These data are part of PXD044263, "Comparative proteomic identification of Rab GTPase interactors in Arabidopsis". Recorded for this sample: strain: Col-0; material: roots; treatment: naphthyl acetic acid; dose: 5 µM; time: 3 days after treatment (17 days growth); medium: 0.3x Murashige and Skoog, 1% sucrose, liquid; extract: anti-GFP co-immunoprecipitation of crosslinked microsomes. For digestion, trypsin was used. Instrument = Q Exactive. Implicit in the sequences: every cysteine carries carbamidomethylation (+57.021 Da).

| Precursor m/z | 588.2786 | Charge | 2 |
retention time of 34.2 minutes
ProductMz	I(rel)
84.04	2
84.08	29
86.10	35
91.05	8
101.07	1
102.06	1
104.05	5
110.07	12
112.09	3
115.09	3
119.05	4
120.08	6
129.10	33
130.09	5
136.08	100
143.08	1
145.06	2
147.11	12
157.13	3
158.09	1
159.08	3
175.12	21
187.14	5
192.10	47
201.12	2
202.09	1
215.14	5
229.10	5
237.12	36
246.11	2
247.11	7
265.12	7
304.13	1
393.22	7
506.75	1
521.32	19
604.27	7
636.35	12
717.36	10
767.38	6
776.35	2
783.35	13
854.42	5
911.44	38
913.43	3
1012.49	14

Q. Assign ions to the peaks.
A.
- 147.11: y1+
- 521.32: y4+
- 636.35: y5+
- 767.38: y6+
- 854.42: y7+
- 911.44: y8+
- 1012.49: y9+
- 506.75: y9++
- 265.12: b2+
- 129.10: y1-H2O+
- 130.09: y1-NH3+
- 247.11: b2-H2O+
- 304.13: b3-H2O+
- 237.12: a2+
- 145.06: internal-GS
- 159.08: internal-TG
- 246.11: internal-TGS
- 84.08: Imm-K-NH3
- 104.05: Imm-M
- 112.09: Imm-R-NH3
- 120.08: Imm-F
- 136.08: Imm-Y

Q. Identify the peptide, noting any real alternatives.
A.
- YTGSMDAFRK - 0.99

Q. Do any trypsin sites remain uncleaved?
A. The peptide has 1, after R9.